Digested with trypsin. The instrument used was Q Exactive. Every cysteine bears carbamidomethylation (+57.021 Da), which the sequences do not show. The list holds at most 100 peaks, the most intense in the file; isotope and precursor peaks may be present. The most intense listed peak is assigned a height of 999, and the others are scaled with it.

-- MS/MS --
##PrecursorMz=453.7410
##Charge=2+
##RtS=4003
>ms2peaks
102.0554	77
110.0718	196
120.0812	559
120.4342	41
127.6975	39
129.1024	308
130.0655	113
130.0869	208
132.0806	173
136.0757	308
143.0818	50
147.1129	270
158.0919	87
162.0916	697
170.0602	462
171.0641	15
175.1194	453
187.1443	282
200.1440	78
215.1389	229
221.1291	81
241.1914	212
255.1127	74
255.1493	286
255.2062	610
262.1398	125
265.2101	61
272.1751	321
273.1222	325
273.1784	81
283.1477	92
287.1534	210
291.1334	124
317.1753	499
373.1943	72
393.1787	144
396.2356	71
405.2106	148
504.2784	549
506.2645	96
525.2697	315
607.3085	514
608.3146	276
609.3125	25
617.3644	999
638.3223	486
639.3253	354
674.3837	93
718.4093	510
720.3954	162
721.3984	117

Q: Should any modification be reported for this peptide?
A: No.

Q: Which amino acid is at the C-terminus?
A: Lysine (K)

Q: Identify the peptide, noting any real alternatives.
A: WLTLMDK
Estimated confidence: 99%

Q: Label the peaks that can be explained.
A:
y1	147.1129
y2	262.1398
y3	393.1787
y4	506.2645
y5	607.3085
y6	720.3954
y1-H2O	129.1024
y1-NH3	130.0869
a2	272.1751
a2 isotope	273.1784
y5 isotope	608.3146
y5 2nd isotope	609.3125
y6 isotope	721.3984

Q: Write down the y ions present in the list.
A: y1, y2, y3, y4, y5 and y6.

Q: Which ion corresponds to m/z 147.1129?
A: m/z 147.1129 = y1; the last residue (K), charge 1+.

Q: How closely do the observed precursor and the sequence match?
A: Theoretical m/z = 453.7413, thus error = -0.7 ppm.

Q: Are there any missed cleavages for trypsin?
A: There are none.